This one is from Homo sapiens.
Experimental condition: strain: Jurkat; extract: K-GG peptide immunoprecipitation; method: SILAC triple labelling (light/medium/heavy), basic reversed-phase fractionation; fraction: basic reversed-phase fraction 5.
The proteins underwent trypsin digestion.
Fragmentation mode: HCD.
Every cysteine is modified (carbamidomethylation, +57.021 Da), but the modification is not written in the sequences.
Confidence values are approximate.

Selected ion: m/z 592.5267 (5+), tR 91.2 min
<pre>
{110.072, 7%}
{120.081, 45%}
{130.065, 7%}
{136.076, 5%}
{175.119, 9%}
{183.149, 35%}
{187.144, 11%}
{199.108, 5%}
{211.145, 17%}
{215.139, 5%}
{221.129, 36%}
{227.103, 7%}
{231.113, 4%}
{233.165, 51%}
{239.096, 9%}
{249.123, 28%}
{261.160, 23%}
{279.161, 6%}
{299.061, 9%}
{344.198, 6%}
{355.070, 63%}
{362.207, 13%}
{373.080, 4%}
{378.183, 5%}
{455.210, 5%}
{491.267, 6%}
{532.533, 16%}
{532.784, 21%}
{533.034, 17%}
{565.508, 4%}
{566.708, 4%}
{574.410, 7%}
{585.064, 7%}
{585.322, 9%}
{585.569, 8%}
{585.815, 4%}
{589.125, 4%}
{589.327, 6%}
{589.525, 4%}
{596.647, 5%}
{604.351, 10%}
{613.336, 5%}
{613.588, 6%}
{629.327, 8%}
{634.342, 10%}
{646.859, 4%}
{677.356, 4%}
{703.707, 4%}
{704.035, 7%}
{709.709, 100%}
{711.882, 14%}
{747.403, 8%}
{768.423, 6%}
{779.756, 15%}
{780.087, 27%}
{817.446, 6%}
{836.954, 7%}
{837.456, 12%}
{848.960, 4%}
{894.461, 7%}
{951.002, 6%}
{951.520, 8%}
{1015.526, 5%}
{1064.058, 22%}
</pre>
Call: LFTFLPLPEIDHIMQLHVKEPERR
Estimated probability: 99%
Share of listed intensity explained: 69%; Backbone bonds with an ion: 14 of 23; Source protein: Tyrosine--tRNA ligase, mitochondrial (YARS2, Q9Y2Z4); Residues: 320-343; Observed mass: 2957.597 Da
Peak assignments:
<pre>
{110.072, 7%} (immonium H)
{120.081, 45%} (immonium F)
{130.065, 7%} (?)
{136.076, 5%} (?)
{175.119, 9%} (y1)
{183.149, 35%} (internal LP-CO)
{187.144, 11%} (?)
{199.108, 5%} (internal PE-CO)
{211.145, 17%} (internal LP)
{215.139, 5%} (?)
{221.129, 36%} (internal FT-CO)
{227.103, 7%} (internal PE)
{231.113, 4%} (internal FT-H2O)
{233.165, 51%} (a2)
{239.096, 9%} (?)
{249.123, 28%} (internal FT)
{261.160, 23%} (b2)
{279.161, 6%} (y4(2+))
{299.061, 9%} (?)
{344.198, 6%} (b3-H2O)
{355.070, 63%} (?)
{362.207, 13%} (b3)
{373.080, 4%} (?)
{378.183, 5%} (?)
{455.210, 5%} (internal PEID)
{491.267, 6%} (b4-H2O)
{532.533, 16%} (?)
{532.784, 21%} (?)
{533.034, 17%} (?)
{565.508, 4%} (?)
{566.708, 4%} (?)
{574.410, 7%} (?)
{585.064, 7%} (?)
{585.322, 9%} (?)
{585.569, 8%} (?)
{585.815, 4%} (?)
{589.125, 4%} (precursor-NH3(5+))
{589.327, 6%} (precursor-NH3(5+) M+1)
{589.525, 4%} (precursor-NH3(5+) M+2)
{596.647, 5%} (y14(3+))
{604.351, 10%} (b5-H2O)
{613.336, 5%} (?)
{613.588, 6%} (?)
{629.327, 8%} (?)
{634.342, 10%} (y15(3+))
{646.859, 4%} (?)
{677.356, 4%} (y16(3+))
{703.707, 4%} (?)
{704.035, 7%} (?)
{709.709, 100%} (y17(3+))
{711.882, 14%} (y11(2+))
{747.403, 8%} (y18(3+))
{768.423, 6%} (y12(2+))
{779.756, 15%} (y19(3+))
{780.087, 27%} (y19(3+) M+1)
{817.446, 6%} (y20(3+))
{836.954, 7%} (y13(2+))
{837.456, 12%} (y13(2+) M+1)
{848.960, 4%} (?)
{894.461, 7%} (y14(2+))
{951.002, 6%} (y15(2+))
{951.520, 8%} (?)
{1015.526, 5%} (y16(2+))
{1064.058, 22%} (y17(2+))
</pre>